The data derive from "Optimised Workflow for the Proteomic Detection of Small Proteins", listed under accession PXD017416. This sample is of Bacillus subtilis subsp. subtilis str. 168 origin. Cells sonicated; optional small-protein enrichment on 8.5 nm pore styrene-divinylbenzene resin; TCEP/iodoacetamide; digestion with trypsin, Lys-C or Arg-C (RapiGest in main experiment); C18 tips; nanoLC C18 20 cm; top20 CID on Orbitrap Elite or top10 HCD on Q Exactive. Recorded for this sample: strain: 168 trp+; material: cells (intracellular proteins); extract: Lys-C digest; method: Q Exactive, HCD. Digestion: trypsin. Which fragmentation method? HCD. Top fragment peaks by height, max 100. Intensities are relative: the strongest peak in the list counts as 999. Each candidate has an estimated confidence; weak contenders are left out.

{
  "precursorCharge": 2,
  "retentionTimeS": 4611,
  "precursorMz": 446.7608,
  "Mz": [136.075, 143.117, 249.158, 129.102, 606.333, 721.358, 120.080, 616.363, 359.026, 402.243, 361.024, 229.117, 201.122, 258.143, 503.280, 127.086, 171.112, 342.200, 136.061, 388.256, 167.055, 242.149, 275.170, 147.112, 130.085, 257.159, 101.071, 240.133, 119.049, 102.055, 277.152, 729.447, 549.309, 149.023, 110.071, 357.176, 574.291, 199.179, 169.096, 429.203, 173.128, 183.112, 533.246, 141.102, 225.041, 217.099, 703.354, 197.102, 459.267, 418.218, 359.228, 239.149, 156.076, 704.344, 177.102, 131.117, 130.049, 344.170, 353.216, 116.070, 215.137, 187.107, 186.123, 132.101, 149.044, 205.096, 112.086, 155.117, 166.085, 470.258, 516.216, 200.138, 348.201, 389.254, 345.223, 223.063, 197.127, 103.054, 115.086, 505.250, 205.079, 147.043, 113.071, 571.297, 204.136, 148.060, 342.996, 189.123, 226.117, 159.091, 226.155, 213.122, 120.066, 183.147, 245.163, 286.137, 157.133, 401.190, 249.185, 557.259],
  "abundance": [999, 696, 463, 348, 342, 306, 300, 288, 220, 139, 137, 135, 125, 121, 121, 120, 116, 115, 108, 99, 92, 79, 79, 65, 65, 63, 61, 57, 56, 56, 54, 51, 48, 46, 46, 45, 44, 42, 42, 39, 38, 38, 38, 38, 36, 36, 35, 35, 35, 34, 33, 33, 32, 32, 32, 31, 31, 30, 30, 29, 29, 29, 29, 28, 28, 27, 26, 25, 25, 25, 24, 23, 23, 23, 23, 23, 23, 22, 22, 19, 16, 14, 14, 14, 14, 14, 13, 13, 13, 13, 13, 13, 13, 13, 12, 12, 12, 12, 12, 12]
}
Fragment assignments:
101.071	immonium Q
129.102	y1-H2O
130.085	y1-NH3
136.075	immonium Y
147.112	y1
249.158	a2
257.159	y2-H2O
258.143	y2-NH3
275.170	y2
277.152	b2
342.200	internal IID
357.176	internal DLQ
388.256	y3
470.258	internal IDLQ
503.280	y4
616.363	y5
729.447	y6
Proposed peptide: YIIDLQK
Conf.: probable, 95%
Modifications: none
Elemental formula: C42H69N9O12
Theoretical neutral mass: 891.5066 Da
Bonds covered: 6 of 6
Measured neutral mass: 891.507 Da
Specificity: one end was not made by the enzyme
Residues the ladder does not order: none